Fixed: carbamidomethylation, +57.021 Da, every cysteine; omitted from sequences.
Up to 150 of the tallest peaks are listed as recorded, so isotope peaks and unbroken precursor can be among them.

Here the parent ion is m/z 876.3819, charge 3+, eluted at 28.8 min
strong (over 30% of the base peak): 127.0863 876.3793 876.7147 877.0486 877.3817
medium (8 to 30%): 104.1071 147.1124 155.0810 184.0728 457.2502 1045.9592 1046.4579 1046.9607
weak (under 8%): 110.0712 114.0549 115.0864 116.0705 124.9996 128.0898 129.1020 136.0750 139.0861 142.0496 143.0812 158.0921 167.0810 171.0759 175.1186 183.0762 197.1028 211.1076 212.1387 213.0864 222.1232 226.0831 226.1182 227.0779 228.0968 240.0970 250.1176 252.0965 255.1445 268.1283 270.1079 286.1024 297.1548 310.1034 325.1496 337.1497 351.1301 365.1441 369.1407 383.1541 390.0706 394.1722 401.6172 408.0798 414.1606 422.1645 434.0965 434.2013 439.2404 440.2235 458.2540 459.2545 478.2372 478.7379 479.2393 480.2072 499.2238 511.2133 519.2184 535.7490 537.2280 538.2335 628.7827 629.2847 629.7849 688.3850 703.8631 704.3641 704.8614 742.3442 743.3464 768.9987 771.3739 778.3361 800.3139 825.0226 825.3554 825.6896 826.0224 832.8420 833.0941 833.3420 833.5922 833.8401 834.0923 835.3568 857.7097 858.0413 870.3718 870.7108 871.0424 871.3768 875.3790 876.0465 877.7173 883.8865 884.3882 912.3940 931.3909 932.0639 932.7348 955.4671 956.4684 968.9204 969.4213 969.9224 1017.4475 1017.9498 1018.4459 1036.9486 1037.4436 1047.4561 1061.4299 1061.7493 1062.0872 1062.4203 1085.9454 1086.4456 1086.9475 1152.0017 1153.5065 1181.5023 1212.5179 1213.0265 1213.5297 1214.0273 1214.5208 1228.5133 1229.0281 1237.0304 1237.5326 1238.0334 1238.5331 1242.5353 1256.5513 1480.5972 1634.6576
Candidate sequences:
1. GPP(+15.99)GPDGPP(+15.99)GPP(+15.99)GQDGEDGRP(+15.99)GDQGPR: 75%
Precursor neutral mass: 2626.124 Da
Peaks accounted for: 877.0486 precursor+++ 2nd isotope, 876.7147 precursor+++ isotope, 876.3793 precursor+++, 877.3817 precursor+++ 3rd isotope, 127.0863 a2, 457.2502 y4, 155.0810 b2, 1046.9607 y21++ 2nd isotope, 1046.4579 y21++ isotope, 1045.9592 y21++, 1237.5326 y25++ isotope, 478.2372 y9++, 171.0759 internal P(+15.99)G, 1238.0334 y25++ 2nd isotope, 628.7827 y12++, 1237.0304 y25++, 537.2280 b6, 1086.4456 b23++ isotope, 268.1283 b3, 458.2540 y4 isotope, 143.0812 internal P(+15.99)G-CO, 871.0424 precursor-H2O+++ 2nd isotope, 968.9204 y19++, 383.1541 internal P(+15.99)GPD, 478.7379 y9++ isotope, 742.3442 y7, 270.1079 internal GPD, 1238.5331 y25++ 3rd isotope, 969.4213 y19++ isotope, 825.6896 y25+++ 2nd isotope, 325.1496 b4, 1085.9454 b23++, 955.4671 y9, 835.3568 y16++, 629.2847 y12++ isotope, 250.1176 b3-H2O, 629.7849 y12++ 2nd isotope, 1017.9498 y20++ isotope, 825.3554 y25+++ isotope, 286.1024 internal P(+15.99)GD, 128.0898 a2 isotope, 871.3768 precursor-H2O+++ 3rd isotope, 870.7108 precursor-H2O+++ isotope, 480.2072 internal PP(+15.99)GPD, 1018.4459 y20++ 2nd isotope, 825.0226 y25+++, 175.1186 y1, 440.2235 y4-NH3, 213.0864 internal PD, 1047.4561 y21++ 3rd isotope, 255.1445 y2-NH3, 1037.4436 y21-H2O++ isotope, 439.2404 y4-H2O, 956.4684 y9 isotope, 211.1076 internal PP(+15.99), 1086.9475 b23++ 2nd isotope, 535.7490 y10++, 158.0921 y1-NH3, 511.2133 internal PP(+15.99)GQD, 969.9224 y19++ 2nd isotope, 826.0224 y25+++ 3rd isotope, 1256.5513 b14, 912.3940 y18++, 414.1606 internal P(+15.99)GQD, 519.2184 b6-H2O, 1036.9486 y21-H2O++, 1017.4475 y20++, 297.1548 a4, 870.3718 precursor-H2O+++, 538.2335 b6 isotope, 479.2393 y9++ 2nd isotope, 1228.5133 y25-NH3++, 883.8865 y17++, 1152.0017 y23++, 743.3464 y7 isotope, 884.3882 y17++ isotope

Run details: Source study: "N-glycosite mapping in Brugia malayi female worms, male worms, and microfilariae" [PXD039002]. The sample was prepared from Brugia malayi. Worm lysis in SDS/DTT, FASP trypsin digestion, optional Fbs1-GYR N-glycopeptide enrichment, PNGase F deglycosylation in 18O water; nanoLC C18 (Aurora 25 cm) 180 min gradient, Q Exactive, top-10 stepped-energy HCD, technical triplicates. Sample conditions: material: microfilariae; time: microfilariae; treatment: PNGase F deglycosylation in 18O water; extract: total tryptic peptides (no enrichment). The protease here was trypsin. Setup: Q Exactive, HCD.